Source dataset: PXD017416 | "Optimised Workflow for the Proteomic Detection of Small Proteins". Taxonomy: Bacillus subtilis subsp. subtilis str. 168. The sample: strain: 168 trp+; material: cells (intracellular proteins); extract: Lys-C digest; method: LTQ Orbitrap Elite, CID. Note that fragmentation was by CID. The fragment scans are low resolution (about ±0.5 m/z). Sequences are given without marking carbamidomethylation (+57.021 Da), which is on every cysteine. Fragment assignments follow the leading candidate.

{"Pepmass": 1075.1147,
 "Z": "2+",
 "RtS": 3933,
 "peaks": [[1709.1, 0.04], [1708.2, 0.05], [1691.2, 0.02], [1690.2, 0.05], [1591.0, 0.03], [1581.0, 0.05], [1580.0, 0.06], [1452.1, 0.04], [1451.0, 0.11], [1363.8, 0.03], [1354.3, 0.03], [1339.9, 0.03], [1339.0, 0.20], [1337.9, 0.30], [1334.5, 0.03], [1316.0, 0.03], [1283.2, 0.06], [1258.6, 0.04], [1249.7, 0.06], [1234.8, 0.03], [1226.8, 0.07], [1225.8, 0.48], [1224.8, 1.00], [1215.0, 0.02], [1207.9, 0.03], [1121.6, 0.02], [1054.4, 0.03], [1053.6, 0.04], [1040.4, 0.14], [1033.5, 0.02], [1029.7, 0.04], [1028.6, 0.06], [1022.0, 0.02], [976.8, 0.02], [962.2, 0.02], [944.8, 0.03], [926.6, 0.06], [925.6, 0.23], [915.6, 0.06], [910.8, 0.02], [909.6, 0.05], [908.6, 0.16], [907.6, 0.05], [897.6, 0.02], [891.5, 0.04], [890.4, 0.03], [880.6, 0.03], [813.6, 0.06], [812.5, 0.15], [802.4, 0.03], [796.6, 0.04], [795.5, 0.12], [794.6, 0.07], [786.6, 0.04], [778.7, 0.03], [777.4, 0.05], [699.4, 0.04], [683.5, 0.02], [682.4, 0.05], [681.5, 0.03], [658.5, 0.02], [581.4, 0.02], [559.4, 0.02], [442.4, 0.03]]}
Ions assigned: 559.4 y5, 658.5 y6, 786.6 y7, 915.6 y8, 1028.6 y9, 1224.8 y11, 1337.9 y12, 1451.0 y13, 1580.0 y14, 1708.2 y15, 699.4 b6, 812.5 b7, 925.6 b8, 1121.6 b10, 1234.8 b11, 1363.8 b12, 1591.0 b14, 681.5 b6-H2O, 682.4 b6-NH3, 794.6 b7-H2O, 795.5 b7-NH3, 907.6 b8-H2O, 908.6 b8-NH3, 683.5 b6-NH3 M+1, 796.6 b7-NH3 M+1, 813.6 b7 M+1, 909.6 b8-NH3 M+1, 926.6 b8 M+1, 1029.7 y9 M+1, 1225.8 y11 M+1, 1339.0 y12 M+1, 1452.1 y13 M+1, 1581.0 y14 M+1, 1709.1 y15 M+1
Suggested sequence: ITNIQEILPVLEQVVQQGK, 0.99
Precursor mass error: -0.3 ppm; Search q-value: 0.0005